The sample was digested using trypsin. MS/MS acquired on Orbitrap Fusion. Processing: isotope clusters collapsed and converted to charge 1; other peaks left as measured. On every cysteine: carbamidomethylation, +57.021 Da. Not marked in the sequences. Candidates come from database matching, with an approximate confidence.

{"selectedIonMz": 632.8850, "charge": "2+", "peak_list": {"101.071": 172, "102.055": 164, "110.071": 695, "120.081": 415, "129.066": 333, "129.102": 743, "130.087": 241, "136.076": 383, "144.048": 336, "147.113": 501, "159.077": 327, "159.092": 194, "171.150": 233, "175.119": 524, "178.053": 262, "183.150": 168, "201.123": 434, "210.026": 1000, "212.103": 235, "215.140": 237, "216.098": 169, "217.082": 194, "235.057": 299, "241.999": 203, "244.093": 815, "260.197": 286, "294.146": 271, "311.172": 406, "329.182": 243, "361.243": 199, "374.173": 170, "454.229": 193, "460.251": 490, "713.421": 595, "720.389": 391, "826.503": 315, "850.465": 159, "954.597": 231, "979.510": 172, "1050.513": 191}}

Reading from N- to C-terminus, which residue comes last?
K, that is, lysine.

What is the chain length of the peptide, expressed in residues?
Peptide length = 12 residues.

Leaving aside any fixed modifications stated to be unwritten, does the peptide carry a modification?
None to report.

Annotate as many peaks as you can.
y1 +K 147.113
y2 +I 260.197
y7 713.421
y8 +L 826.503
y9 +K 954.597
b2 +NP 212.103
b3 +V 311.172
y1-H2O 129.102
y1-NH3 130.087
b3-NH3 294.146
int PAGVE 454.229
immonium E 102.055

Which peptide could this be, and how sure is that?
NPVKLPAGVEIK
Chance of being right: 99%

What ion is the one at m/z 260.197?
Assignment for m/z 260.197: y2, i.e. the last 2 residues (IK), charge 1+.